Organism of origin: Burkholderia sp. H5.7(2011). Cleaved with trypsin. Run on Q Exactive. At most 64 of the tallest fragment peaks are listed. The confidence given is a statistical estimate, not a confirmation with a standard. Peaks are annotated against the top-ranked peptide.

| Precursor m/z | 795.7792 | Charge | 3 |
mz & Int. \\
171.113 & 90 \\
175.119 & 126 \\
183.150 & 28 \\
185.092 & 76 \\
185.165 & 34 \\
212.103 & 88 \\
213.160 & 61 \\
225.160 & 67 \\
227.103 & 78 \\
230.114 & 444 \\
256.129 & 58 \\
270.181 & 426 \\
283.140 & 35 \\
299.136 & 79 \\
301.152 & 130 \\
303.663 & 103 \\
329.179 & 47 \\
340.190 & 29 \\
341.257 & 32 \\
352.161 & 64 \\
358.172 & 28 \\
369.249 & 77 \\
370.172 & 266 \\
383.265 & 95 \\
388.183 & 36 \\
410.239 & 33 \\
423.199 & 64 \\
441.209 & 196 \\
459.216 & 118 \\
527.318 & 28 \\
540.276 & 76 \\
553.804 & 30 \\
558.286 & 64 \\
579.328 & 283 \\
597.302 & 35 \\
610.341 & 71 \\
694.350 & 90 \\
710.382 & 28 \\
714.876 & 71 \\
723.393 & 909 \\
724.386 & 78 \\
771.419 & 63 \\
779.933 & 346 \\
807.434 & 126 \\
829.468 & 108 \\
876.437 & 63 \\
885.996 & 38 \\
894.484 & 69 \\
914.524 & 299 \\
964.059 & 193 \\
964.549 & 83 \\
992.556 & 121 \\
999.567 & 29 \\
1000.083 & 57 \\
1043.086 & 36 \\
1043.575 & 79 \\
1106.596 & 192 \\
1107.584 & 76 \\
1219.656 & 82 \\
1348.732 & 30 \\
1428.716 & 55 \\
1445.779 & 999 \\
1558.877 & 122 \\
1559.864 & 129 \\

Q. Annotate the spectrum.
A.
- 171.11: int(AV)
- 175.12: y1+
- 185.17: int(LV-CO)
- 212.10: b3-H2O+
- 213.16: int(LV)
- 227.10: int(PE)
- 230.11: b3+
- 270.18: int(VGL)
- 283.14: b4-H2O+
- 301.15: b4+
- 340.19: int(LPE)
- 369.25: int(VGLV)
- 370.17: b5-H2O+
- 383.27: int(GLVL)
- 388.18: b5+
- 441.21: b6-H2O+
- 459.22: b6+
- 540.28: b7-H2O+
- 553.80: y10++
- 558.29: b7+
- 579.33: y5+
- 597.30: b8-H2O+
- 610.34: y11++
- 694.35: y6+
- 710.38: b9-H2O+
- 714.88: y13-NH3++
- 723.39: y13++
- 771.42: y14-NH3++
- 779.93: y14++
- 807.43: y7+
- 829.47: y15++
- 886.00: y16++
- 914.52: y17++
- 964.06: y18++
- 992.56: y9+
- 999.57: y19++
- 1043.09: y20++
- 1106.60: y10+
- 1219.66: y11+
- 1348.73: y12+
- 1445.78: y13+
- 1558.88: y14+

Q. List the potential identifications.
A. TGAASAVGLVLPELNGKLDGYAIR, 99%

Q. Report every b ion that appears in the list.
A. b3, b4, b5, b6 and b7.

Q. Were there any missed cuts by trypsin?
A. 1 missed: after K17.

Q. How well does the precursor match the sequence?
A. The expected m/z is 795.7761, making the error +3.9 ppm.